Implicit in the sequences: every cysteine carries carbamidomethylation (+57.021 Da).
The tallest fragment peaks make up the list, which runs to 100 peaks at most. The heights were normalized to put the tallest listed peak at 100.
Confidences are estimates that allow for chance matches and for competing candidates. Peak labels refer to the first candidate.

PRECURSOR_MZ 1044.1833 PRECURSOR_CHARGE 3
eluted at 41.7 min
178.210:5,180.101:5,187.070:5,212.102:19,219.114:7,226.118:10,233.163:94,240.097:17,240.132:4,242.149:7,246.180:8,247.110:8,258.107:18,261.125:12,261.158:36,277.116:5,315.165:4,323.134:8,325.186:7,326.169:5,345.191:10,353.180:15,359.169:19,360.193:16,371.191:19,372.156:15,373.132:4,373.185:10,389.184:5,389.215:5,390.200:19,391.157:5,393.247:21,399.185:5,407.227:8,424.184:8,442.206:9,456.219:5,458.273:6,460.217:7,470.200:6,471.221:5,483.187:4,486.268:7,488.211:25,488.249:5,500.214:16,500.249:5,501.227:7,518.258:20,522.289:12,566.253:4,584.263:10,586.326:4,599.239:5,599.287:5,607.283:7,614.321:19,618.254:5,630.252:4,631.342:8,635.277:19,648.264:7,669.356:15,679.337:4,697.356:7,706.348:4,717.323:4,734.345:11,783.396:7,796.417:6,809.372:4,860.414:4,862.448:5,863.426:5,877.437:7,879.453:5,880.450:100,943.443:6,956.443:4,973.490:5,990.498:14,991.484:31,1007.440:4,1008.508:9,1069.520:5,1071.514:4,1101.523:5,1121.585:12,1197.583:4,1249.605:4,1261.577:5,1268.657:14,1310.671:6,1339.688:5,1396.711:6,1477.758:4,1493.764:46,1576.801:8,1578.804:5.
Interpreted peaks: y2 +VK at 246.180 | y3 +F at 393.247 | y4 +E at 522.289 | y5 +F at 669.356 | y6 +N at 783.396 | y7 +P at 880.450 | y8 +Q at 1008.508 | y9 +I at 1121.585 | y10 +F at 1268.657 | y11 +A at 1339.688 | y12 +G at 1396.711 | y13 +P at 1493.764 | b2 +FI at 261.158 | b3 +E at 390.200 | b4 +Q at 518.258 | b5 +I at 631.342 | b7 +M(+15.99)V at 877.437 | y7-H2O at 862.448 | y7-NH3 at 863.426 | y8-H2O at 990.498 | y8-NH3 at 991.484 | y14-CH4SO at 1576.801 | b4-H2O at 500.249 | b4-NH3 at 501.227 | b5-NH3 at 614.321 | b7-NH3 at 860.414 | b8-NH3 at 973.490 | a2 at 233.163 | int(GE) at 187.070 | int(PN) at 212.102 | int(M(+15.99)V-CO) at 219.114 | int(QP) at 226.118 | int(EQ-H2O) at 240.097 | int(QI) at 242.149 | int(M(+15.99)V) at 247.110 | int(EQ) at 258.107 | int(IM(+15.99)) at 261.125 | int(FE) at 277.116 | int(GEK) at 315.165 | int(IEQ-H2O) at 353.180 | int(PNF) at 359.169 | int(IM(+15.99)V) at 360.193 | int(IEQ) at 371.191 | int(GEGE) at 373.132 | int(KM(+15.99)P) at 373.185 | int(QIM(+15.99)) at 389.184 | int(FIQ) at 389.215 | int(NFE) at 391.157 | int(FEF) at 424.184 | int(FIQP) at 486.268 | int(PNFE) at 488.211 | int(QIM(+15.99)V) at 488.249 | int(PNFEF) at 635.277 | int(PNFEFV) at 734.345
Candidate peptides: {"FIEQIM(+15.99)VIGEGEKM(+15.99)PGAFIQPNFEFVK": "99%"}
Chemical formula: C145H220N32O41S2; Calculated monoisotopic mass: 3129.5555 Da; Mass error: -8.8 ppm; Explained intensity: 75%; Backbone bonds with an ion: 17 of 26; Taxon: Flavobacterium johnsoniae; Precursor neutral mass: 3129.528 Da

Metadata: Species: Flavobacterium johnsoniae UW101. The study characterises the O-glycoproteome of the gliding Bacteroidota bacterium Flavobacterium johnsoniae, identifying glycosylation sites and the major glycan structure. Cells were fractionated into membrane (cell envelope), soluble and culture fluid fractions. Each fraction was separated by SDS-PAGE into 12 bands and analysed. Sample conditions: strain: UW101; material: soluble fraction; extract: SDS-PAGE gel bands, trypsin digest. Digestion: trypsin. The mass spectrometer was Orbitrap Fusion Lumos.